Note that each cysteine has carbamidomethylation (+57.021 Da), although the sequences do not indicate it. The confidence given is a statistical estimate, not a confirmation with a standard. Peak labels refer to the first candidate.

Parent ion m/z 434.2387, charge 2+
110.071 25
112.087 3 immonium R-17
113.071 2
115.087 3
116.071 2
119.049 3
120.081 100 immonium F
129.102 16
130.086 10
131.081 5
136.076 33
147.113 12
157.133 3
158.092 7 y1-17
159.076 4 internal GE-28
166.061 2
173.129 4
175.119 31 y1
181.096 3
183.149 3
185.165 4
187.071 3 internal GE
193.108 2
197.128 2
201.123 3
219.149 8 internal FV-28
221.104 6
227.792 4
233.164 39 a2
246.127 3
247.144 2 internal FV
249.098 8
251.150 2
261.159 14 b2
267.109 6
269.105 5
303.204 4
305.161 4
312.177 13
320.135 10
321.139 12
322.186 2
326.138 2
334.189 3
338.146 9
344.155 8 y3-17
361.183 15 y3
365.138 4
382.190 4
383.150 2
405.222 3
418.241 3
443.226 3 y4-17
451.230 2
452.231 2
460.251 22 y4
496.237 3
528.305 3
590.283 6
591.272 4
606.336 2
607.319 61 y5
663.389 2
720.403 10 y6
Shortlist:
* FLFVGER | 0.98
Modified residues: none; Calculated mass: 866.4650 Da; Precursor mass error: -2.5 ppm; Bonds covered: 5 of 6; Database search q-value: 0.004; Precursor neutral mass: 866.463 Da

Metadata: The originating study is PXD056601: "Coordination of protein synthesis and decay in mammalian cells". Sampled organism(s): Mus musculus. The protease used was trypsin. Instrument used: Orbitrap Exploris 480. Fragmentation used: HCD.